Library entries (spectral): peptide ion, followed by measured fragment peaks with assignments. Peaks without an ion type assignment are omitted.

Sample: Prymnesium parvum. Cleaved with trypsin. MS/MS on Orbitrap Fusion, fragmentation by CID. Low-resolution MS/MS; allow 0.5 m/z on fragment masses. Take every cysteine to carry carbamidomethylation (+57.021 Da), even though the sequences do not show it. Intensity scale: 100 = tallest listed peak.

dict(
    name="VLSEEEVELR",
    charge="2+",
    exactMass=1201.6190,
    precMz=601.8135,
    peak_mz=[185.19,213.20,272.23,288.24,300.19,411.25,417.21,429.20,495.75,516.26,540.32,558.32,645.42,687.29,774.39,786.37,972.57,973.56,990.49],
    int=[52,90,31,47,24,13,69,18,11,39,13,22,35,11,28,18,12,23,100],
    ion=["a2+","b2+","a3+","y2+","b3+","b4-H2O+","y3+","b4+","y8++","y4+","b5-H2O+","b5+","y5+","b6+","y6+","b7+","y8-H2O+","y8-NH3+","y8+"]
)
Estimated probability: 99%

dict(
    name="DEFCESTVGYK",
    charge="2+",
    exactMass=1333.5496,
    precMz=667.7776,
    peak_mz=[217.09,245.06,310.21,367.26,392.13,466.31,524.21,534.25,545.72,552.15,567.35,654.39,658.85,681.21,768.26,783.43,851.31,869.29,943.48,950.40,968.40,1007.45,1025.52,1090.52,1170.41,1188.47],
    int=[12,31,7,48,21,12,3,4,100,23,11,54,44,13,7,56,3,4,76,21,17,3,6,54,6,14],
    ion=["a2+","b2+","y2+","y3+","b3+","y4+","a4+","b4-H2O+","y9++","b4+","y5+","y6+","p-H2O++","b5+","b6+","y7+","b7-H2O+","b7+","y8+","b8-H2O+","b8+","b9-H2O+","b9+","y9+","b10-H2O+","b10+"]
)
Estimated probability: 99%

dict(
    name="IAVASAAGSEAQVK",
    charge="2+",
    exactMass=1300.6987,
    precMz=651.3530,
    peak_mz=[246.19,284.15,355.16,374.26,442.31,445.29,485.28,495.31,513.27,559.34,566.33,584.40,585.38,641.49,642.29,661.24,718.45,719.36,728.47,789.46,790.43,857.45,860.47,928.46,947.53,948.54,1018.56,1056.69,1155.62,1156.58],
    int=[21,11,16,9,15,40,22,24,32,19,23,63,16,20,100,14,99,34,10,53,13,25,33,19,30,14,28,9,38,12],
    ion=["y2+","b3+","b4+","y3+","b5+","y4+","a6+","b6-H2O+","b6+","y12++","b7-H2O+","b7+","b7+ iso1","b8+","p-H2O++","y6+","y7+","y7+ iso1","b9+","y8+","y8+ iso1","b10+","y9+","b11+","y10+","y10+ iso1","y11+","b12+","b13+","b13+ iso1"]
)
Estimated probability: 99%

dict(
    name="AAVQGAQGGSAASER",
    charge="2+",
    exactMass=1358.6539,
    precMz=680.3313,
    peak_mz=[370.28,391.19,462.32,498.32,533.22,609.40,620.50,626.48,671.65,677.20,716.27,734.31,845.31,862.44,969.34,990.40,991.42,1118.47],
    int=[24,55,48,61,34,22,20,54,49,23,21,71,19,37,28,100,45,20],
    ion=["b4+","y3+","y4+","b6+","y5+","b7-NH3+ or y13++","y6+","b7+","p-H2O++","y7+","y8-H2O+","y8+","y9-NH3+","y9+","b12+","y11+","y11+ iso1","y12+"]
)
Estimated probability: 99%